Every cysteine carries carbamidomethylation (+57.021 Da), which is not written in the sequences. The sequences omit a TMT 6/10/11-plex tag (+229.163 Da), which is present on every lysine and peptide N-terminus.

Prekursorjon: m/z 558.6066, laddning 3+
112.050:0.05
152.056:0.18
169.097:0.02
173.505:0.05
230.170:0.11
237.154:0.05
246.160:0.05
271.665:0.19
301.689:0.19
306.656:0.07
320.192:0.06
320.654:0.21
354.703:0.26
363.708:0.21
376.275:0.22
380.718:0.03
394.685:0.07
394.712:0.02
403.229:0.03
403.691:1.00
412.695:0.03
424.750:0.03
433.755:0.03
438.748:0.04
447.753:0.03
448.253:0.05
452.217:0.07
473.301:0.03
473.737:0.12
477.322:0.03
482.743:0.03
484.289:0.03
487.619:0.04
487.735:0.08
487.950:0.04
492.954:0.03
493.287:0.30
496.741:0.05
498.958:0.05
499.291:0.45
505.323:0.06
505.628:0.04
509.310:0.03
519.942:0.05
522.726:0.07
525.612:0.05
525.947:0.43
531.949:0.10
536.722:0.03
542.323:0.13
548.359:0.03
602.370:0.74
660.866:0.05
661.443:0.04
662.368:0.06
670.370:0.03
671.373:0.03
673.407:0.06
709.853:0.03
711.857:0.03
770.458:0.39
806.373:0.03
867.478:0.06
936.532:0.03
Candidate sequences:
#1 SRS[+79.9663]PS[+79.9663]PAPEK (almost certain, 99%)
Mods: phosphorylation on S3 and phosphorylation on S5
Elemental formula: C60[13C]8H116N16[15N]2O26P2
Calculated monoisotopic mass: 1672.7992 Da
Explained intensity: 57%
Bonds covered: 7 of 9
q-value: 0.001
Source protein: Serine/arginine repetitive matrix protein 1 (SRRM1, Q8IYB3)
Taxon: Homo sapiens
Residues the ladder does not order: S1-R2, P4-S5
Peak annotations: [(169.097, "internal PA"), (230.170, "cleaved tag"), (237.154, "b2^2"), (271.665, "b3-98^2"), (301.689, "y3^2"), (320.192, "b4-98^2"), (320.654, "b3^2"), (376.275, "y1"), (403.691, "b5-98^2"), (452.217, "b6-98^2"), (473.301, "b2"), (487.735, "b7-98^2"), (505.323, "y2"), (525.947, "p-98^3"), (536.722, "b7^2"), (542.323, "b3-98"), (602.370, "y3"), (673.407, "y4"), (770.458, "y5"), (806.373, "b5-98"), (936.532, "y7-98")]

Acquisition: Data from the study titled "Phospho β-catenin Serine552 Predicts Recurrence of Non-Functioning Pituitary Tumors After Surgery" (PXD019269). The sample originates from Homo sapiens. Sample details: material: pituitary tumour tissue; clinical group: non-functioning pituitary tumour; extract: TiO2 phosphopeptide enrichment; tmt channels: non-invasive/non-recurrent (126), invasive (127, 129), recurrent (130); fraction: bRPLC fraction 4. Proteolytic enzyme: trypsin. Fragment spectra were generated by HCD and measured on LTQ Orbitrap.